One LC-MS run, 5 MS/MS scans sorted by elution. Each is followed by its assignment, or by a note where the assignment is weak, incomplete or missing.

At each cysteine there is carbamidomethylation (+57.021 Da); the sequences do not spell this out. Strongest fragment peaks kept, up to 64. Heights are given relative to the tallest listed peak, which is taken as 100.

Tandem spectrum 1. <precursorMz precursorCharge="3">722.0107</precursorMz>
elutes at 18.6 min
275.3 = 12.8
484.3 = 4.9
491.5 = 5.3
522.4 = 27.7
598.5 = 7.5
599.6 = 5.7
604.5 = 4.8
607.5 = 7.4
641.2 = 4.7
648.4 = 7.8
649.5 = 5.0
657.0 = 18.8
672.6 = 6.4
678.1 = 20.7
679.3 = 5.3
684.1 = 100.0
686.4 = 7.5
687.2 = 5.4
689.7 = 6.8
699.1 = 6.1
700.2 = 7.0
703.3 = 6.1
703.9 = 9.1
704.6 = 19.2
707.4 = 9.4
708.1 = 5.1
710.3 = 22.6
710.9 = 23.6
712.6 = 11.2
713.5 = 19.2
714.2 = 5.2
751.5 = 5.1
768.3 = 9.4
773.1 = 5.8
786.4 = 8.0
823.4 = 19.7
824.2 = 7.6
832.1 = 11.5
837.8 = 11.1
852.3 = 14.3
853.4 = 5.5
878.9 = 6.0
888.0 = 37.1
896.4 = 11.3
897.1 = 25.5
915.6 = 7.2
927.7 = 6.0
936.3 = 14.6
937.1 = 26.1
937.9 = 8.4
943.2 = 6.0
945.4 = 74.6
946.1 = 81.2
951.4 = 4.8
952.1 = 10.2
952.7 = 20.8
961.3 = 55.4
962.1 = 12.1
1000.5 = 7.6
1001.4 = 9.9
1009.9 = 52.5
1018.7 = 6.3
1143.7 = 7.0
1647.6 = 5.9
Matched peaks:
275.3 → y2 +KK
491.5 → y4 +TD
751.5 → y6 +ME
852.3 → y7 +T
951.4 → y8 +V
689.7 → y12 2+
832.1 → y14 2+ +QR
896.4 → y15 2+ +E
961.3 → y16 2+ +E
684.1 → y17 3+ +K
786.4 → b6
607.5 → b10 2+
657.0 → b11 2+ +V
707.4 → b12 2+ +T
773.1 → b13 2+ +M
837.8 → b14 2+ +E
888.0 → b15 2+ +T
945.4 → b16 2+ +D
1009.9 → b17 2+ +K
952.1 → y16-H2O 2+
484.3 → b4-H2O
878.9 → b15-H2O 2+
936.3 → b16-H2O 2+
1000.5 → b17-H2O 2+
768.3 → b6-H2O or y13 2+
823.4 → y14-NH3 2+ or y14-H2O 2+
853.4 → y7 M+1
Interpretation: DKEEQRPSNEVTMETDKK, confident
Calculated mass: 2163.0114 Da | Matched intensity: 53% | Backbone bonds with an ion: 13 of 17

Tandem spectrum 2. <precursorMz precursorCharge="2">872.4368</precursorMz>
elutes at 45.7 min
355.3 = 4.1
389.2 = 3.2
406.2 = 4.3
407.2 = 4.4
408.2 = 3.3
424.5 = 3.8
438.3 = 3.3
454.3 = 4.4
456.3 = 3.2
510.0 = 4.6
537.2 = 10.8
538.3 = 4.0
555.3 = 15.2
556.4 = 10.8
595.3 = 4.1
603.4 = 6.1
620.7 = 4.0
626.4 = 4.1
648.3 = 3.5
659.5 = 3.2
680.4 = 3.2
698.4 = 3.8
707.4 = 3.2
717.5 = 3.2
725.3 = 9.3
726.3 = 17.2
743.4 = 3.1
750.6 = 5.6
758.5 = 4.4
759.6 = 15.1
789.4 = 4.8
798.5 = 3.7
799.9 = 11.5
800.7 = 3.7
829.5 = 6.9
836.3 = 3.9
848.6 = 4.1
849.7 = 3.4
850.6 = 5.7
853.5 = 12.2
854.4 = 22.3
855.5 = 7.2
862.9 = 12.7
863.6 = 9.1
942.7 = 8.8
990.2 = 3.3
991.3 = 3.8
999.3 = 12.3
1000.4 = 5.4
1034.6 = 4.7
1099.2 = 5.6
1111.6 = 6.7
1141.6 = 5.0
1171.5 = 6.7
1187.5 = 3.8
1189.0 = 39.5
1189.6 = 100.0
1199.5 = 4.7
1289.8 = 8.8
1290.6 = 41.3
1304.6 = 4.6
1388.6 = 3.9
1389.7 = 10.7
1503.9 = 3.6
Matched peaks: none made
Interpretation: no confident match

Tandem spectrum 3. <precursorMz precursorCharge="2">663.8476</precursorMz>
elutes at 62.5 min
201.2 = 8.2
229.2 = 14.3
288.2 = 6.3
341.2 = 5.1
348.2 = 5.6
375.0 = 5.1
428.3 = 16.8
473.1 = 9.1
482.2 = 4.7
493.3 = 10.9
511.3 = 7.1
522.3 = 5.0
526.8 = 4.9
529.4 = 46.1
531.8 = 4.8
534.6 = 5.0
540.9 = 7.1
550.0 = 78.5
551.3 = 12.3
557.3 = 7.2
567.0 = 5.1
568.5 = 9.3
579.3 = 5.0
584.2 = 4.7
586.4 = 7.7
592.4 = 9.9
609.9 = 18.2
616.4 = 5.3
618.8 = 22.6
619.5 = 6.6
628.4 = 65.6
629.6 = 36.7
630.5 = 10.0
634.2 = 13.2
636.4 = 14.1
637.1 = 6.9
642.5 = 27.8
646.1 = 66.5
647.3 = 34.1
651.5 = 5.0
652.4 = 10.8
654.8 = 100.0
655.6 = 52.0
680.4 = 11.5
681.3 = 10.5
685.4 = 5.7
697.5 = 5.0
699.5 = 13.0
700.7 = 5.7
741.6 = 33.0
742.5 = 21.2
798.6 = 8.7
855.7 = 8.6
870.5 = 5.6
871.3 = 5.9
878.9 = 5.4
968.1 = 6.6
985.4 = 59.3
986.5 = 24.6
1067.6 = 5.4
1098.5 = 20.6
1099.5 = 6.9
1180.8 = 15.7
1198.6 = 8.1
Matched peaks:
341.2 → y3 +GHK
428.3 → y4 +S
529.4 → y5 +T
628.4 → y6 +V
741.6 → y7 +L
870.5 → y8 +E
985.4 → y9 +D
493.3 → y9 2+
1098.5 → y10 +I
550.0 → y10 2+
229.2 → b2 +DI
586.4 → b5 +IDE
699.5 → b6 +L
798.6 → b7 +V
1180.8 → b11
511.3 → y5-H2O
568.5 → b5-H2O
201.2 → a2
654.8 → parent-H2O 2+
700.7 → b6 M+1
1099.5 → y10 M+1
Interpretation: DIIDELVTSGHK, confident
Calculated mass: 1325.6827 Da | Matched intensity: 49% | Backbone bonds with an ion: 9 of 11

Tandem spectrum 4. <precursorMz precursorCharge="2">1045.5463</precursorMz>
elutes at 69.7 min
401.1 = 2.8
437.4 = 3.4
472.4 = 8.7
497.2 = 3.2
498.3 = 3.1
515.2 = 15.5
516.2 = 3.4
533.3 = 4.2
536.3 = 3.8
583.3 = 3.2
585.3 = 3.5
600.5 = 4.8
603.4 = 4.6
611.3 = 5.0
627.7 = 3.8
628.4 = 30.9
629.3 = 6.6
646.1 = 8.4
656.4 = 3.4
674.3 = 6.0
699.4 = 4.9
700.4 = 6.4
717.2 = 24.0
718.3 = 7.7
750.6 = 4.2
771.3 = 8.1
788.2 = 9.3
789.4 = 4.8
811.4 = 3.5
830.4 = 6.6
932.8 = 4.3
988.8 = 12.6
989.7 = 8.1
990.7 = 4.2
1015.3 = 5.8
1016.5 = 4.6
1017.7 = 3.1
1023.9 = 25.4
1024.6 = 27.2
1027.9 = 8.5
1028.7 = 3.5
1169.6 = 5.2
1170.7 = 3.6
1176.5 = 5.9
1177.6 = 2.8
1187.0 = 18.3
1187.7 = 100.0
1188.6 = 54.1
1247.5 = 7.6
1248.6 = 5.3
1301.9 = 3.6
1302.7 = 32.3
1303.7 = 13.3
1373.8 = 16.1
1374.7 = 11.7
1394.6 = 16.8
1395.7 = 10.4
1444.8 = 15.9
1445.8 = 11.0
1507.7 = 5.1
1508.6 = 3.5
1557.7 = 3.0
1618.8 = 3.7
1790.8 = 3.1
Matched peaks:
472.4 → y4
600.5 → y5 +K
830.4 → y7 +TE
1176.5 → y10 +CGE
1247.5 → y11 +A
1394.6 → y12 +F
1507.7 → y13 +I
988.8 → y18 2+
1618.8 → b15
1177.6 → y10 M+1
1248.6 → y11 M+1
1395.7 → y12 M+1
1508.6 → y13 M+1
Interpretation: ILGADLIFACGETEKPEVK, fairly confident
Calculated mass: 2089.0765 Da | Matched intensity: 14% | Backbone bonds with an ion: 8 of 18

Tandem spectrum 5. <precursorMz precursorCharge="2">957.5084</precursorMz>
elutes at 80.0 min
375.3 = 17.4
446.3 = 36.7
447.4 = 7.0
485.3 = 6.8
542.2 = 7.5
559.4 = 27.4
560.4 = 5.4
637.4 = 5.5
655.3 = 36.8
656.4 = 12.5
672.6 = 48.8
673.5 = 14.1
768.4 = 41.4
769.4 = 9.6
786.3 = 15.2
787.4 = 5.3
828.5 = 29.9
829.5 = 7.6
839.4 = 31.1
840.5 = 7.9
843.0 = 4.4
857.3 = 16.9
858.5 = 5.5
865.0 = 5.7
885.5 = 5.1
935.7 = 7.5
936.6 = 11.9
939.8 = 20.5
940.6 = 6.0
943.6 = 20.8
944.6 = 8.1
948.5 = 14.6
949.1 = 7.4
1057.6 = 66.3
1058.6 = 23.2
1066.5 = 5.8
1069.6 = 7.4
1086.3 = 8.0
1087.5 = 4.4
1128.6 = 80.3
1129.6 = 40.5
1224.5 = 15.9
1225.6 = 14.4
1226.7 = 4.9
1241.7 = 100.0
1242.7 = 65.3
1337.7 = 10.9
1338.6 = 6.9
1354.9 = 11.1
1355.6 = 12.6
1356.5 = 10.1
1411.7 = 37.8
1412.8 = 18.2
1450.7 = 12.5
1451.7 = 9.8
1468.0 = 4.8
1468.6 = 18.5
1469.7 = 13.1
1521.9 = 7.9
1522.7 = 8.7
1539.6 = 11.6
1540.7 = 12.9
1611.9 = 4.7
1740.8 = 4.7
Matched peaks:
375.3 → y3 +AER
559.4 → y5 +PS
1128.6 → y9
1241.7 → y10 +L
786.3 → b6
1355.6 → b10
542.2 → y5-NH3
1468.0 → y12-NH3
1740.8 → y14-NH3
655.3 → b5-H2O
768.4 → b6-H2O
1337.7 → b10-H2O
1521.9 → b12-H2O
1522.7 → b12-NH3
948.5 → parent-H2O 2+
560.4 → y5 M+1
787.4 → b6 M+1
1129.6 → y9 M+1
1242.7 → y10 M+1
1338.6 → b10-H2O M+1
1356.5 → b10 M+1
Interpretation: RCLDKLLHYRPSAER, fairly confident
Calculated mass: 1913.0054 Da | Matched intensity: 45% | Backbone bonds with an ion: 4 of 14

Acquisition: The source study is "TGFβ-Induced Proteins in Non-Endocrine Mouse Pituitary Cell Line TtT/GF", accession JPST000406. Derived from Mus musculus. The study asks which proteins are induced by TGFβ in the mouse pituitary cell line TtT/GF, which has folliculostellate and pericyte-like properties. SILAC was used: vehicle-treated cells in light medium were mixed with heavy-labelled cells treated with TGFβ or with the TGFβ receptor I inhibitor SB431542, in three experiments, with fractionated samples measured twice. Experimental condition: strain: TtT/GF; material: cultured cells; silac mix: vehicle (light) and SB431542 TGFβ receptor I inhibitor (heavy); fraction: fraction 3. The digesting enzyme was trypsin. Instrument | LTQ Orbitrap. Fragment masses are of low resolution, good to about 0.5 m/z.